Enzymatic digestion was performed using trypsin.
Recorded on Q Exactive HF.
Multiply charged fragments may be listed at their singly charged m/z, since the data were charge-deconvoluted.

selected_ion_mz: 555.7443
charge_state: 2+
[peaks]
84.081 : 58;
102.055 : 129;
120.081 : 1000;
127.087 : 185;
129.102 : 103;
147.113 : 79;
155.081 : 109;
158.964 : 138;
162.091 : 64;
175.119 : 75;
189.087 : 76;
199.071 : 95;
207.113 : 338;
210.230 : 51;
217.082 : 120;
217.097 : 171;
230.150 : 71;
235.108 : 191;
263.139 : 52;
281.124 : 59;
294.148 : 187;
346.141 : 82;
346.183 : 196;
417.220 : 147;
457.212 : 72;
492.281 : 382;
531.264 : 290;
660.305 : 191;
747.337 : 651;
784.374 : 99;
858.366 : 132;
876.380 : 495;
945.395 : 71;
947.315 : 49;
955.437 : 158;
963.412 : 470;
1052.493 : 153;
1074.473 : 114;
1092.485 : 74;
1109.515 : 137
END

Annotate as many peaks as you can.
175.119 = y(1) | 346.183 = y(3) | 417.220 = y(4) | 531.264 = y(5) | 660.305 = y(6) | 747.337 = y(7) | 876.380 = y(8) | 963.412 = y(9) | 235.108 = b(2) | 858.366 = y(8)-H2O | 945.395 = y(9)-H2O | 217.097 = b(2)-H2O | 346.141 = b(3)-H2O | 207.113 = a(2) | 189.087 = internal SE-CO | 199.071 = internal SE-H2O | 217.082 = internal SE | 102.055 = Imm-E | 120.081 = Imm-F

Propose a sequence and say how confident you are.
{"FSESENAGNR": "almost certain, 99%"}

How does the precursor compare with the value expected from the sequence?
The calculated m/z is 555.7442, so the error is +0.3 ppm.

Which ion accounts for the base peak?
m/z 120.081 is assigned as Imm-F, that is, the immonium ion of phenylalanine.